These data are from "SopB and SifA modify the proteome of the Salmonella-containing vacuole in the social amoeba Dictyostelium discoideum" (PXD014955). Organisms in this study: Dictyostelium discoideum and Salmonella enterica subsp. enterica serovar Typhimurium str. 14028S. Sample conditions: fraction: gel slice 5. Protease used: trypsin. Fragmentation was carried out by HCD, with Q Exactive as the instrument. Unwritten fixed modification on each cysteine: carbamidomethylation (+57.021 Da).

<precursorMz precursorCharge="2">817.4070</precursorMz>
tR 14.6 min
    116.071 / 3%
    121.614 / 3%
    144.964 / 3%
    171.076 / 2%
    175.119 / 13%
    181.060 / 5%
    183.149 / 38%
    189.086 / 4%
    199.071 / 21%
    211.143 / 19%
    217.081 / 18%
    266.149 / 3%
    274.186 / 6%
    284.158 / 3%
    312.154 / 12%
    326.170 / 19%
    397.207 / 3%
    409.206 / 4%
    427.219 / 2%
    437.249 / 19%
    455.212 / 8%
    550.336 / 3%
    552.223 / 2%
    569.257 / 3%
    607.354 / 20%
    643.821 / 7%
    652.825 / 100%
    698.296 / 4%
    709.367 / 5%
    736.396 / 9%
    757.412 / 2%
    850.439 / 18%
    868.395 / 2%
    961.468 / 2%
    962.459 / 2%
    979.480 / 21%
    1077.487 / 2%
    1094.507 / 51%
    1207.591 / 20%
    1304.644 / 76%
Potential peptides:
#1 ESIPLDENEGIYVR - confident
PTMs: none | Chemical formula: C71H112N18O26 | Precursor error: -0.0 ppm | Explained intensity: 94% | Bond coverage: 12 of 13 | Organism: Dictyostelium discoideum | Observed mass: 1632.799 Da | Order not fixed by the main ion series: E1-S2
Peak identities:
652.83 → y11^2+
1304.64 → y11
1094.51 → y9
183.15 → int(IP-CO)
199.07 → b2-H2O
979.48 → y8
607.35 → y5
1207.59 → y10
326.17 → int(PLD)
211.14 → int(IP)
437.25 → y3
850.44 → y7
217.08 → b2
175.12 → y1
312.15 → b3-H2O
736.40 → y6
455.21 → int(PLDE)
643.82 → y11-H2O^2+
274.19 → y2
709.37 → y12^2+
189.09 → a2
698.30 → int(PLDENE)
409.21 → b4-H2O
550.34 → y4
569.26 → int(PLDEN)
1077.49 → y9-NH3
961.47 → y8-H2O
427.22 → b4
962.46 → y8-NH3